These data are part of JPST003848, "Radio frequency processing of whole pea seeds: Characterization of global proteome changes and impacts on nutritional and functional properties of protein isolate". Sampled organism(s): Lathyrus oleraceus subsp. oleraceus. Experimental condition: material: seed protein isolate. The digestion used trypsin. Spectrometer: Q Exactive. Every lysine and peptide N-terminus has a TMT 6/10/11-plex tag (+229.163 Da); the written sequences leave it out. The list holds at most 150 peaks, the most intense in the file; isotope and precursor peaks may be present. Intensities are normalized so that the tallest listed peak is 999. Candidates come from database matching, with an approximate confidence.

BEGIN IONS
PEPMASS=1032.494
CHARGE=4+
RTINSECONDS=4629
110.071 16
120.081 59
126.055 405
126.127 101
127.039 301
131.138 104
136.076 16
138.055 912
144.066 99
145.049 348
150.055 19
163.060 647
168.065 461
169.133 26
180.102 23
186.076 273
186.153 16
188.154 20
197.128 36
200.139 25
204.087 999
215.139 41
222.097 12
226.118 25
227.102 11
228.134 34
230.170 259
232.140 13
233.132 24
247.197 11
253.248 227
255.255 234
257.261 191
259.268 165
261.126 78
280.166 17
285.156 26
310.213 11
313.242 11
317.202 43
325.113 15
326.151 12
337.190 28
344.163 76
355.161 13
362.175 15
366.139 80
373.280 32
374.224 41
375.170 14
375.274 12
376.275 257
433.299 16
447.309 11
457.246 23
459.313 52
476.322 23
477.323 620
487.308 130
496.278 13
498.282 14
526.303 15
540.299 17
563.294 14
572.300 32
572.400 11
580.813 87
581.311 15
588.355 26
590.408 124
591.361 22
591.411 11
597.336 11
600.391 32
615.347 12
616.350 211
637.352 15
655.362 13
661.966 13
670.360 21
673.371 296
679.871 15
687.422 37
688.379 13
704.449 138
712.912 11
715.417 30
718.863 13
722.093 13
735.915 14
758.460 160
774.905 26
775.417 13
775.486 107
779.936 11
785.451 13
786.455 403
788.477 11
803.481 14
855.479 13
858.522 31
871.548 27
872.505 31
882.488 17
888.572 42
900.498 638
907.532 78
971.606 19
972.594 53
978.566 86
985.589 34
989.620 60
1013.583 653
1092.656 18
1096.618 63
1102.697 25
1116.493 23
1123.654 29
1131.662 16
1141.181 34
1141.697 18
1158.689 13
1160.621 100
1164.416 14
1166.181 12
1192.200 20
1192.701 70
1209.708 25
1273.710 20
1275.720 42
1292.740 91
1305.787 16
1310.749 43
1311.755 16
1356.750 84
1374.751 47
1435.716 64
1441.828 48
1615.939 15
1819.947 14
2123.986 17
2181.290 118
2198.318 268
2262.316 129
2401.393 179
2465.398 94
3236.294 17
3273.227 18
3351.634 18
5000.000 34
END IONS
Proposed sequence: SGLEGLNLM(+15.99)LTLAN(+1864.63)ITK (prob. 90%)
PTMs: oxidation on M9 and an N-glycan of composition HexNAc2Hex9 on N14
Theoretical neutral mass: 4125.9412 Da
Cleavages seen: 16 of 16
Protein: p54 protein (p54, O49927)
Position in protein: 317-333
Organism: Pisum sativum
Fragment annotation: 376.275 -> y1, 477.323 -> y2, 590.408 -> y3, 704.449 -> y4, 775.486 -> y5, 888.572 -> y6, 989.620 -> y7, 1102.697 -> y8, 317.202 -> b1, 374.224 -> b2, 487.308 -> b3, 616.350 -> b4, 673.371 -> b5, 786.455 -> b6, 900.498 -> b7, 1013.583 -> b8, 1160.621 -> b9, 1273.710 -> b10, 1374.751 -> b11, 572.400 -> y3-H2O, 687.422 -> y4-NH3, 758.460 -> y5-NH3, 871.548 -> y6-NH3, 971.606 -> y7-H2O, 972.594 -> y7-NH3, 882.488 -> b7-H2O, 1096.618 -> b9-CH4SO, 1209.708 -> b10-CH4SO, 1310.749 -> b11-CH4SO, 1356.750 -> b11-H2O, 459.313 -> a3, 588.355 -> a4, 872.505 -> a7, 985.589 -> a8, 138.055 -> HexNAc fragment oxonium, 144.066 -> HexNAc fragment oxonium, 168.065 -> HexNAc-2H2O oxonium, 186.076 -> HexNAc-H2O oxonium, 204.087 -> HexNAc oxonium, 366.139 -> HexHexNAc oxonium, 2262.316 -> Y0, 2465.398 -> Y1, 197.128 -> int. LT-H2O, 200.139 -> int. LN-CO, 215.139 -> int. LT, 228.134 -> int. LN, 233.132 -> int. LM(+15.99)-CO, 261.126 -> int. LM(+15.99), 285.156 -> int. GLN, 344.163 -> int. M(+15.99)LT-H2O, 362.175 -> int. M(+15.99)LT, 375.170 -> int. NLM(+15.99), 230.170 -> cleaved tag, 126.127 -> reporter, 131.138 -> reporter, 591.411 -> y3 13C, 1311.755 -> b11-CH4SO 13C